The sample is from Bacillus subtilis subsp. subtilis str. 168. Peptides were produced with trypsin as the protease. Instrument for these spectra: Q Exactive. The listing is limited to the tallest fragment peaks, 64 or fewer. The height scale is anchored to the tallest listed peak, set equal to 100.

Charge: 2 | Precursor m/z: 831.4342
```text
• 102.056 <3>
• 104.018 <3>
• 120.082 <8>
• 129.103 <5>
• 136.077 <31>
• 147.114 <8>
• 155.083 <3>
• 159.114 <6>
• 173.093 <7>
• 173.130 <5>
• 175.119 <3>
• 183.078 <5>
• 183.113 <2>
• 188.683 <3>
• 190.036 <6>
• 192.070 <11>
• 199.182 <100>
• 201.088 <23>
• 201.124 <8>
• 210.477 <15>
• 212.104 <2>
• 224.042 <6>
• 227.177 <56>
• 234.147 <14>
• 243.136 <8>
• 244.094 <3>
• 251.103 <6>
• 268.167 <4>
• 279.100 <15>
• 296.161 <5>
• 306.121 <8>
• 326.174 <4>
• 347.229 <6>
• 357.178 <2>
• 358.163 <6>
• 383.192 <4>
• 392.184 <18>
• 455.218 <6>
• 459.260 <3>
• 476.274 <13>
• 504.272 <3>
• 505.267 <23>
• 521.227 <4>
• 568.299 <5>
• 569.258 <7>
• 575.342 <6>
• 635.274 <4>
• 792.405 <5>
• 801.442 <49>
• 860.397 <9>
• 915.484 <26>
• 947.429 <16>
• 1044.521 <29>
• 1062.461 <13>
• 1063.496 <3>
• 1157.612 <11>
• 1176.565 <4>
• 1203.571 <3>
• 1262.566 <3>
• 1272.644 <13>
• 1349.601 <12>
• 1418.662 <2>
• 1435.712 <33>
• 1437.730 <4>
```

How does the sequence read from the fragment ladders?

The precursor sits at m/z 831.4342 with charge 2+, so the neutral mass is 1660.854 Da.

y ions in order from the C-terminus, measured from water plus a proton (19.018):
y1 147.114: +128.096 = K
y2 234.147: +87.033 = S
y3 347.229: +113.082 = L/I
y4 476.274: +129.045 = E
y5 575.342: +99.068 = V
y7 801.442: +226.100 = tentatively E + P, order unknown
y8 915.484: +114.042 = N
y9 1044.521: +129.037 = E
y10 1157.612: +113.091 = L/I
y11 1272.644: +115.032 = D
y12 1435.712: +163.068 = Y
End of the y ladder to MH+: 226.15 = a gap consistent with L/I + L/I

b series (read from the N-terminus; start 1.007, a proton):
b2 227.177: +226.170 = a gap consistent with L/I + L/I
b4 505.267: +278.090 = tentatively D + Y, or F + M, or M + M(+15.99), order unknown

So far the sequence reads [gap 226.170]YDLEN[gap 226.100]VELSK, with masses in place of the unread parts. Mass does not tell L from I, so L stands for either.

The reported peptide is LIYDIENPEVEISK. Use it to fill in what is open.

Gap 226.170 -> LI (226.168)
Gap 226.100 -> PE (226.095)
Its calculated mass is 1660.856 Da, and the precursor gives 1660.854.

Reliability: very strong, 99%
Annotated peaks:
  102.056 Imm-E
  129.103 y(1)-18
  136.077 Imm-Y
  147.114 y(1)
  173.130 int(IS-28)
  183.113 int(IS-18)
  199.182 a(2)
  201.124 int(IS)
  212.104 int(NP)
  227.177 b(2)
  234.147 y(2)
  243.136 int(IE)
  244.094 int(EN)
  251.103 int(YD-28)
  279.100 int(YD)
  326.174 int(PEV)
  347.229 y(3)
  357.178 int(IEN)
  358.163 int(DIE)
  392.184 int(IYD)
  455.218 int(PEVE)
  476.274 y(4)
  505.267 b(4)
  521.227 int(YDIE)
  568.299 int(PEVEI)
  575.342 y(5)
  801.442 y(7)
  915.484 y(8)
  1044.521 y(9)
  1157.612 y(10)
  1272.644 y(11)
  1418.662 y(12)-17
  1435.712 y(12)